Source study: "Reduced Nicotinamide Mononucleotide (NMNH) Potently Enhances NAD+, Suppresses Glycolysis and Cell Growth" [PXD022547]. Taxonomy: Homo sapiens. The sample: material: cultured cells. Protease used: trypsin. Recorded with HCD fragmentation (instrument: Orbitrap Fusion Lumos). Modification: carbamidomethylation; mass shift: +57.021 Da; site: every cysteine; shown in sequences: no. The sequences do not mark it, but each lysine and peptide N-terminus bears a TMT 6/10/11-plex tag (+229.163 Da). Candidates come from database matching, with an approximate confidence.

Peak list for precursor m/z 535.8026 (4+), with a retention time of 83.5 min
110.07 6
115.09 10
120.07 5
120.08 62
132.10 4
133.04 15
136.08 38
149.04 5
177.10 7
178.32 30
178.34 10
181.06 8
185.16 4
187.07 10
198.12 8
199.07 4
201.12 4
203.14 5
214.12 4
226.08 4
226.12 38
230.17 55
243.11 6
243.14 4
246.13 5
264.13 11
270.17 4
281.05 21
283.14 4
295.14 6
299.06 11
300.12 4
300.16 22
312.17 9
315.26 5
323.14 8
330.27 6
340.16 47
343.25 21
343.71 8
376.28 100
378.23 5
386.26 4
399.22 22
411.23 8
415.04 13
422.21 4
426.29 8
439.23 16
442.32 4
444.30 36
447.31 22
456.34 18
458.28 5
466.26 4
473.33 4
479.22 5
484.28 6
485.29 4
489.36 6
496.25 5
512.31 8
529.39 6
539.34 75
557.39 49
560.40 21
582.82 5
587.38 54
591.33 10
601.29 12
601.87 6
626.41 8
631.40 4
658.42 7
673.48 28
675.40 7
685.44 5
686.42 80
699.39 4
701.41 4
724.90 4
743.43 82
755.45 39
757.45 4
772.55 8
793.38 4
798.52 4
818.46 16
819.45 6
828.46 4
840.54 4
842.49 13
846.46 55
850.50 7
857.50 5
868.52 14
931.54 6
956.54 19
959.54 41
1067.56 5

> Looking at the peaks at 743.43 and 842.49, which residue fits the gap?
The separation is 99.06, consistent with valine (V) at residue mass 99.07.

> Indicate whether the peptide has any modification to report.
No, nothing to report.

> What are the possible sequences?
ITLECLPQNVGFYK (confident, 99%)

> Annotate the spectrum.
376.28 y1 | 539.34 y2 | 270.17 y2²⁺ | 743.43 y4 | 842.49 y5 | 956.54 y6 | 591.33 y8²⁺ | 343.25 b1 | 444.30 b2 | 557.39 b3 | 686.42 b4 | 846.46 b5 | 959.54 b6 | 1067.56 y7-NH3 | 582.82 y8-NH3²⁺ | 426.29 b2-H2O | 315.26 a1 | 529.39 a3 | 818.46 a5 | 198.12 internal PQ-CO | 214.12 internal NV | 226.12 internal PQ | 243.11 internal QN | 340.16 internal PQN | 439.23 internal PQNV | 496.25 internal PQNVG | 120.08 immonium F | 133.04 immonium C(cam) | 136.08 immonium Y | 230.17 cleaved tag

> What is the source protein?
Glucosamine 6-phosphate N-acetyltransferase (GNPNAT1, Q96EK6), residues 153 to 166.

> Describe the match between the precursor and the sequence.
Calculated m/z: 535.8024; error: +0.4 ppm.